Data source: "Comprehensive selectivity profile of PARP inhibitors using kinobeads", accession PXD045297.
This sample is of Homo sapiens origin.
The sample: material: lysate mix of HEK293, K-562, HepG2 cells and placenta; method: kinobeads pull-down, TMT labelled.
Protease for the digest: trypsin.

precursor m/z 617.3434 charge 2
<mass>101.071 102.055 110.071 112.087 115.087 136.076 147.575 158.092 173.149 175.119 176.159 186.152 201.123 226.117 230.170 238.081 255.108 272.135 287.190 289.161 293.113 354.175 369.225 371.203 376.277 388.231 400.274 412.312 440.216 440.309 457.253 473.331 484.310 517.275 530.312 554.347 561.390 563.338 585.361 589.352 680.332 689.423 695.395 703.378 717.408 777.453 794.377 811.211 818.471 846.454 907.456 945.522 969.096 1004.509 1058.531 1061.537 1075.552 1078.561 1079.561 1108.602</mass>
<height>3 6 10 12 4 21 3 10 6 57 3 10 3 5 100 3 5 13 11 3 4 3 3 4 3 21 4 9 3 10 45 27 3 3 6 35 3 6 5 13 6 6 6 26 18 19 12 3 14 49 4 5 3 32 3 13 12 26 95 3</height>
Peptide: (tmt)-PLNYEVNR (prob. 99%)
Precursor error: +0.5 ppm | Source protein: Desmocollin-1 (DSC1, Q08554) | Species: Homo sapiens | Neutral mass: 1232.672 Da
Fragment matches: 230.170 is cleaved tag, 175.119 is y1, 846.454 is b5, 554.347 is b3, 136.076 is immonium Y, 388.231 is y3, 717.408 is b4, 272.135 is y2-NH3, 112.087 is immonium R-NH3, 794.377 is y6, 158.092 is y1-NH3, 440.309 is b2, 412.312 is a2, 680.332 is y5, 102.055 is immonium E, 945.522 is b6, 907.456 is y7, 371.203 is y3-NH3, 289.161 is y2, 517.275 is y4